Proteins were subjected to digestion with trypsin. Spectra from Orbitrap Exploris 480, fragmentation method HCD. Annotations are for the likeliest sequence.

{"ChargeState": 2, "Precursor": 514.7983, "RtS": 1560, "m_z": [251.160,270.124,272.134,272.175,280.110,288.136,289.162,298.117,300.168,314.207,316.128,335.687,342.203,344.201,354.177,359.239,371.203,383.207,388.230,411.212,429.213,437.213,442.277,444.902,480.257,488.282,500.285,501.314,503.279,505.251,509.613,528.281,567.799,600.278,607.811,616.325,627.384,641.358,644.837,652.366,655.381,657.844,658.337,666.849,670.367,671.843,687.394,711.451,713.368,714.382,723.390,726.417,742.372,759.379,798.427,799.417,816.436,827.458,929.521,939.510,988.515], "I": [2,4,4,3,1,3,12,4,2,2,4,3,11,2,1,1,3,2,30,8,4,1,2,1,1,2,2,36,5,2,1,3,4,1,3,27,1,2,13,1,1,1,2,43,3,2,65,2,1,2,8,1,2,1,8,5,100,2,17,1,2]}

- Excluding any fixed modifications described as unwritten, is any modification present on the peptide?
  Modifications to report: none.

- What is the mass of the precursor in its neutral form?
  With 1.00728 as the proton mass, (m/z − 1.00728) × 2 = 1027.582 Da.

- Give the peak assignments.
  289.162 y2; 388.230 y3; 501.314 y4; 251.160 y4 2+; 687.394 y5; 344.201 y5 2+; 816.436 y6; 929.521 y7; 342.203 b3; 528.281 b4; 272.134 y2-NH3; 371.203 y3-NH3; 670.367 y5-NH3; 335.687 y5-NH3 2+; 798.427 y6-H2O; 799.417 y6-NH3; 314.207 a3; 500.285 a4; 288.136 EW-CO internal; 298.117 EW-H2O internal; 316.128 EW internal; 429.213 LEW internal

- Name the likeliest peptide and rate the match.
  1. VLEWIVNR 99%